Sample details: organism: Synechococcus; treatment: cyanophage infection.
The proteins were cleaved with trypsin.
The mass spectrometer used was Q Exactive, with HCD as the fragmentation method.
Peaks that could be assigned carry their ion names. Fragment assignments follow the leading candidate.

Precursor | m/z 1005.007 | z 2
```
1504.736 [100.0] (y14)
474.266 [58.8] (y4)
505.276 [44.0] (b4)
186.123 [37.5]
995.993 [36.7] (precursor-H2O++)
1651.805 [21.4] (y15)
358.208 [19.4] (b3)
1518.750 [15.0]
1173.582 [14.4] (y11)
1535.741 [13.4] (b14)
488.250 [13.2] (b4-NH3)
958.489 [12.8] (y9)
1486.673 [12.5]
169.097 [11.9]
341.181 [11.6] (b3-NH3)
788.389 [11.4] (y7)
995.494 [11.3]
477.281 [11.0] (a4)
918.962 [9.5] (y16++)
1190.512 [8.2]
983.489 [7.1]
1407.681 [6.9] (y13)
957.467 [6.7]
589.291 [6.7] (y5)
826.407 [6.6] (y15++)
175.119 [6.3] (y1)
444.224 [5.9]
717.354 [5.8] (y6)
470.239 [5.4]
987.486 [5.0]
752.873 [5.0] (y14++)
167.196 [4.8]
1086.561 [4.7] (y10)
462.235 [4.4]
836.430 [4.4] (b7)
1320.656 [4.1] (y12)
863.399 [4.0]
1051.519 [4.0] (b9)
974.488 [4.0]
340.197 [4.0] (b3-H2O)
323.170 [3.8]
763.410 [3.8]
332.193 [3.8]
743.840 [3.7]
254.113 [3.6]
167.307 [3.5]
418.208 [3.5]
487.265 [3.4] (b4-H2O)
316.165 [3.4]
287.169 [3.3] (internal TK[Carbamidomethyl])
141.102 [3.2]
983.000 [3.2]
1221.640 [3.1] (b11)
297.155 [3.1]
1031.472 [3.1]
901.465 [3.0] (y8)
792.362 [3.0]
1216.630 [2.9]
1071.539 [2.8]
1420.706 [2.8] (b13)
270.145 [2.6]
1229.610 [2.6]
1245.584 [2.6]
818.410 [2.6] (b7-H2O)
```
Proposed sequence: ATK[Carbamidomethyl]FPSFSQGLAQDPTTR [moderate]; [Carbamidomethyl]-ATKFPSFSQGLAQDPTTR [very low]
Observed mass: 2007.999 Da